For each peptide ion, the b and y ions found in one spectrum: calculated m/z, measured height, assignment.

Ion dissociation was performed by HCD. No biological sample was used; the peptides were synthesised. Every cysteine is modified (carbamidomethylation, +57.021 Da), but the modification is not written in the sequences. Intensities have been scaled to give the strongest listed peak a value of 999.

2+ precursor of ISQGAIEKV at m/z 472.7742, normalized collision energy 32
118.086	130 y1
201.123	290 b2
246.181	400 y2
329.182	20 b3
372.716	30 y7++
375.224	330 y3
386.203	20 b4
416.232	20 y8++
457.241	120 b5
488.308	180 y4
559.345	100 y5
616.366	539 y6
744.425	210 y7
831.457	999 y8

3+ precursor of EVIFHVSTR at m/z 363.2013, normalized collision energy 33
175.119	190 y1
229.118	20 b2
276.167	30 y2
300.167	969 y5++
363.199	609 y3
373.701	340 y6++
430.243	50 y7++
462.267	999 y4
599.326	350 y5
746.394	120 y6

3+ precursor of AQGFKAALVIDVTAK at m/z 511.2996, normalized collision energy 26
147.113	130 y1
200.103	260 b2
218.150	50 y2
257.124	20 b3
319.198	110 y3
323.692	160 y6++
337.685	30 b7++
373.226	90 y7++
394.227	70 b8++
418.266	180 y4
429.768	40 y8++
443.761	50 b9++
532.288	30 b5
533.293	629 y5
564.853	80 y11++
603.325	50 b6
638.387	40 y12++
646.377	999 y6
666.898	689 y13++
674.362	260 b7
693.393	20 b14++
730.927	30 y14++
745.445	420 y7
787.446	649 b8
858.529	100 y8
886.515	240 b9
929.567	100 y9
1000.604	100 y10

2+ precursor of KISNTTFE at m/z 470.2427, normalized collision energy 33
148.060	999 y1
222.134	10 b4++
242.186	50 b2
295.129	629 y2
329.218	40 b3
396.177	20 y3
443.261	60 b4
497.224	10 y4
544.309	100 b5
645.357	240 b6
792.425	60 b7

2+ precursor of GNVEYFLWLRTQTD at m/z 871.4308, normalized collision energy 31
136.074	75 immonium Y
172.072	475 b2
235.092	125 y2
271.140	300 b3
400.183	175 b4
563.246	100 b5
620.300	549 y5
710.314	75 b6
733.384	575 y6
823.398	75 b7
842.920	50 y13++
919.463	999 y7
1009.478	50 b8
1032.547	624 y8
1179.616	649 y9
1278.663	125 b10
1342.679	475 y10
1379.711	25 b11
1471.722	225 y11
1507.769	50 b12

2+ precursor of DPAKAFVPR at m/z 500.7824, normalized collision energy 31
175.119	140 y1
213.087	110 b2
272.172	70 y2
284.124	110 b3
359.224	140 y6++
371.240	50 y3
394.742	80 y7++
412.219	30 b4
443.269	999 y8++
483.256	40 b5
518.309	220 y4
589.346	500 y5
630.325	20 b6
717.441	200 y6
729.393	10 b7
788.478	110 y7

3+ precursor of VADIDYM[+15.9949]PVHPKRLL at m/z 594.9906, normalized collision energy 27
171.113	370 b2
286.140	400 b3
382.250	30 y6++
399.224	30 b4
401.287	30 y3
480.311	140 y8++
514.251	30 b5
553.829	110 y9++
626.435	210 y5
635.360	370 y10++
692.874	829 y11++
749.416	360 y12++
763.494	100 y6
806.929	999 y13++
842.448	480 y14++
959.615	180 y8
1106.650	20 y9

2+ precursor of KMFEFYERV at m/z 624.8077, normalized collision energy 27
260.143	140 b2
274.187	60 y2
403.230	40 y3
407.211	70 b3
495.240	10 y7++
536.254	50 b4
560.760	10 y8++
566.293	180 y4
683.322	30 b5
713.362	300 y5
842.404	290 y6
846.385	20 b6
975.428	20 b7
989.473	999 y7
1120.513	679 y8

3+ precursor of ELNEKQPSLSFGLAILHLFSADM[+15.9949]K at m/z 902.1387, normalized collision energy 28
147.113	143 y1
294.148	714 y2
357.177	238 b3
409.175	95 y3
480.212	95 y4
482.731	190 y8++
486.219	190 b4
539.273	95 y9++
567.244	238 y5
614.314	190 b5
631.334	143 y11++
637.325	95 b11++
665.836	238 b12++
714.313	285 y6
722.378	238 b13++
742.373	714 b6
757.896	238 b14++
827.397	285 y7
833.437	48 y15++
870.980	95 b16++
939.510	190 b17++
964.456	571 y8
982.021	999 y18++
996.052	143 b18++
1039.542	95 b9
1046.051	190 y19++
1069.586	95 b19++
1077.540	380 y9
1110.098	143 y20++
1174.620	190 y21++
1190.624	143 y10
1206.134	238 b22++
1231.641	143 y22++
1261.661	190 y11
1273.642	95 b11
1330.664	95 b12
1431.766	95 y13

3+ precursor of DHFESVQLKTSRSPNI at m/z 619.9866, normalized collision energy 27
253.093	999 b2
400.162	154 b3
451.756	77 y8++
665.378	154 y12++
673.363	77 y6
729.899	307 y13++
774.410	384 y7
803.433	999 y14++
843.363	154 b7
902.505	77 y8

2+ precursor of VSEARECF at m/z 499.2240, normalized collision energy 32
166.086	80 y1
187.108	120 b2
326.117	40 y2
611.261	50 y4
672.331	30 b6
682.298	360 y5
811.340	509 y6
832.362	40 b7
898.372	999 y7